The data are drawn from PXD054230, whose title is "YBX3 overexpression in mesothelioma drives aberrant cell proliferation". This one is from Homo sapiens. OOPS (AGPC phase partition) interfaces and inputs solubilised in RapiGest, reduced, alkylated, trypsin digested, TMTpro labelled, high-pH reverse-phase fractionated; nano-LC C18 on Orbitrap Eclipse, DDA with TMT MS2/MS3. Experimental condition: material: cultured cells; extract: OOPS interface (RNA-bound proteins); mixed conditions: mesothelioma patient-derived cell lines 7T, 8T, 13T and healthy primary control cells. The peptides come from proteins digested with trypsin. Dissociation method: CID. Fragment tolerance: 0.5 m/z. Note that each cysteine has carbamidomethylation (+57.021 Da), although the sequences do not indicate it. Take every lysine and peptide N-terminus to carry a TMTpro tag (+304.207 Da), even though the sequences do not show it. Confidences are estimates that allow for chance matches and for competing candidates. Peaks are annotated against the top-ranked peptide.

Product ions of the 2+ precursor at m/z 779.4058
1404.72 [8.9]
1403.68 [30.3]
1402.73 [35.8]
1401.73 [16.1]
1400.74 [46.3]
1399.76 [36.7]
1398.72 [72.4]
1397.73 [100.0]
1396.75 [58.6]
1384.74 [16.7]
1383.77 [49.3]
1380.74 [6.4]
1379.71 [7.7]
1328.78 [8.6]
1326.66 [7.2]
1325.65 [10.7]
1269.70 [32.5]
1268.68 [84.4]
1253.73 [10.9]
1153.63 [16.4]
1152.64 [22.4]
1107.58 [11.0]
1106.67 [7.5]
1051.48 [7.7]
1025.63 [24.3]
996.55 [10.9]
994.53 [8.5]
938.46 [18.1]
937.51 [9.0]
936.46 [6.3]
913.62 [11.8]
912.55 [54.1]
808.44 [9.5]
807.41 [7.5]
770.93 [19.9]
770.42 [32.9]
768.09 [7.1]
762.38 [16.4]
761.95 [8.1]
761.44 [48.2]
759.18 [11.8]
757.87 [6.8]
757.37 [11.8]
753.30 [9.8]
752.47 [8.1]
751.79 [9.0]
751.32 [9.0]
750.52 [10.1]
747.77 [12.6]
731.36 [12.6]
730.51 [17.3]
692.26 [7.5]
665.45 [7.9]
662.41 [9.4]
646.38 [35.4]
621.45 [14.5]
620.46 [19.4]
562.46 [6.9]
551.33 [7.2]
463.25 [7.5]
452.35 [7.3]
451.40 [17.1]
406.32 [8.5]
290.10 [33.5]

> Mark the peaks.
290.10 (y2); 646.38 (y5); 938.46 (y7); 1051.48 (y8); 1152.64 (y9); 406.32 (b1); 620.46 (b3); 912.55 (b5); 1025.63 (b6); 1268.68 (b8); 1383.77 (b9); 757.37 (y6-H2O); 770.42 (parent-H2O 2+); 913.62 (b5 iso1); 1269.70 (b8 iso1); 1384.74 (b9 iso1)

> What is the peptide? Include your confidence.
TTIYEIQDDR
Posterior probability: 99%

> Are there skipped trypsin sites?
It has none.